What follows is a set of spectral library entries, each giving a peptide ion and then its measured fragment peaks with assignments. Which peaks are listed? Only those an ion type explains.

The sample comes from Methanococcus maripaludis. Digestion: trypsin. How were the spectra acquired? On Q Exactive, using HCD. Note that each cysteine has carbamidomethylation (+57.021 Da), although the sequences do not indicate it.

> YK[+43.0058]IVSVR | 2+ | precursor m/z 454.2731
(72.082,6) immonium V
(86.097,16) immonium L/I
(136.076,85) immonium Y
(158.093,2) y1-NH3+
(159.113,2) internal-VS-CO
(175.119,16) y1+
(185.165,3) internal-IV-CO
(187.108,3) internal-VS
(213.160,2) internal-IV
(257.161,2) y2-NH3+
(274.188,2) y2+
(318.145,20) b2-NH3+
(335.172,14) b2+
(344.194,5) y3-NH3+
(361.220,19) y3+
(431.230,3) b3-NH3+
(443.260,1) y4-NH3+
(448.256,2) b3+
(460.289,48) y4+
(555.363,1) y5-H2O+
(556.345,1) y5-NH3+
(573.373,100) y5+
(727.448,8) y6-NH3+
(744.475,4) y6+
Match confidence: 90%